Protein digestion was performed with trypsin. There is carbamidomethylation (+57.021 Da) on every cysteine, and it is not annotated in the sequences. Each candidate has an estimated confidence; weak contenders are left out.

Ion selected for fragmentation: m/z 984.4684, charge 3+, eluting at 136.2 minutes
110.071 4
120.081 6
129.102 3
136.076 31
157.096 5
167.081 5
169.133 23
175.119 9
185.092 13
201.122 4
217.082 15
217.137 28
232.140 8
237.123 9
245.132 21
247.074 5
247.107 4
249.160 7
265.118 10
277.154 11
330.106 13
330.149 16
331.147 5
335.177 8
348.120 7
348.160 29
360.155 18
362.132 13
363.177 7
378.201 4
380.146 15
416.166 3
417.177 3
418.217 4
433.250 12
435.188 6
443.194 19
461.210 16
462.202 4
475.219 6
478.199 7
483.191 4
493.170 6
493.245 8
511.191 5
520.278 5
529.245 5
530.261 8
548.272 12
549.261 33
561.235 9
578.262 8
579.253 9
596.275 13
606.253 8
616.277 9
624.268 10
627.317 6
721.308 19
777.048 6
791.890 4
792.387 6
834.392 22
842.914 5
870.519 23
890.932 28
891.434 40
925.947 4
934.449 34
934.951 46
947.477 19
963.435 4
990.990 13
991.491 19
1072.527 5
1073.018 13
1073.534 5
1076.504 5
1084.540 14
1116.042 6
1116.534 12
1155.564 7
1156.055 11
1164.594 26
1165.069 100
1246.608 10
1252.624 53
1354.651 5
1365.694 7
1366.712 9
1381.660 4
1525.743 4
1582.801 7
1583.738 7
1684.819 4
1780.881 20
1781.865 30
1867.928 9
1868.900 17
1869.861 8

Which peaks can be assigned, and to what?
{"y1 +R": 175.119, "y2 +G": 232.140, "y3 +W": 418.217, "y4 +M": 549.261, "y7 +LGD": 834.392, "y8 +L": 947.477, "y9 +H": 1084.540, "y10 +A": 1155.564, "y11 +P": 1252.624, "y12 +L": 1365.694, "y13 +C": 1525.743, "y14++ +G": 791.890, "y16 +PT": 1780.881, "y16++": 890.932, "y17 +S": 1867.928, "y17++": 934.449, "y18++ +I": 990.990, "y19++ +Y": 1072.527, "b2 +LM": 245.132, "b3 +D": 360.155, "b4 +T": 461.210, "b5 +Y": 624.268, "b6 +P": 721.308, "b20++": 1116.042, "y17-NH3++": 925.947, "y21-NH3++": 1156.055, "b4-H2O": 443.194, "b5-H2O": 606.253, "a2": 217.137, "a5": 596.275, "MDT internal": 348.120, "DTY-H2O internal": 362.132, "DTY internal": 380.146, "LGDM internal": 417.177, "PTGCL internal": 529.245, "PSYIS internal": 548.272, "Imm-H": 110.071, "Imm-Y": 136.076, "y14++ isotope": 792.387, "y16++ isotope": 891.434, "y17++ isotope": 934.951, "y18++ isotope": 991.491, "b20++ isotope": 1116.534}

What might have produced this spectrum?
LMDTYPSYISPTGCLPAHLLGDMWGR, probability 0.99